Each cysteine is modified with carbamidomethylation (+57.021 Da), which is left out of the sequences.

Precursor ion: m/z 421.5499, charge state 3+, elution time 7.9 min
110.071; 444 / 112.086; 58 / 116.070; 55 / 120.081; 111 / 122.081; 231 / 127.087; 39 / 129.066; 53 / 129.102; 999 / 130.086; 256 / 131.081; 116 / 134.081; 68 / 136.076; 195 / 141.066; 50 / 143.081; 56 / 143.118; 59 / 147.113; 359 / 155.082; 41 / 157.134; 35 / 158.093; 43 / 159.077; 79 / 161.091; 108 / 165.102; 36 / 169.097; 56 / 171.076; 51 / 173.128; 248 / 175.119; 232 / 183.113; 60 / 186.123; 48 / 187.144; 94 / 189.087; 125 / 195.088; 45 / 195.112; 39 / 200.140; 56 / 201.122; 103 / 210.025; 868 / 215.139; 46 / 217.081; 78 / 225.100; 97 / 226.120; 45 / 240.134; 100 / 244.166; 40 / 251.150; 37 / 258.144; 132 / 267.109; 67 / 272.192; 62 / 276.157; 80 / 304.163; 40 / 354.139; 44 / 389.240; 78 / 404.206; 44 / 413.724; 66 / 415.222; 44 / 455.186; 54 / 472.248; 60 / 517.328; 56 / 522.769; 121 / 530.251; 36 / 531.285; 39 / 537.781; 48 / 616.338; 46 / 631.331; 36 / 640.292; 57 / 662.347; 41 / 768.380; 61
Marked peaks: 147.113 y1 +K, 276.157 y2 +E, 389.240 y3 +I, 537.781 y8²⁺, 189.087 b2 +TS, 455.186 b4 +HE, 129.102 y1-H2O, 130.086 y1-NH3, 258.144 y2-H2O, 171.076 b2-H2O, 161.091 a2, 354.139 SHE internal, 110.071 immonium H, 136.076 immonium Y
Rank 1: TSHEYQKIEK
Est. probability: 0.99
Calculated mass: 1261.6303 Da | Intensity explained: 41% | Cleavages seen: 5 of 9 | Neutral mass: 1261.628 Da | Order not shown by the fragments: T1-S2, H3-E4, Y5-K7

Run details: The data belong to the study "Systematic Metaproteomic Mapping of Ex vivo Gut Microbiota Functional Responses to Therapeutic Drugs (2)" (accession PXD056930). The sample: organism: human gut metagenome; material: feces (ex vivo cultured gut microbiota). The protein sample was treated with trypsin for digestion. Recorded with HCD fragmentation (instrument: Orbitrap Exploris 480).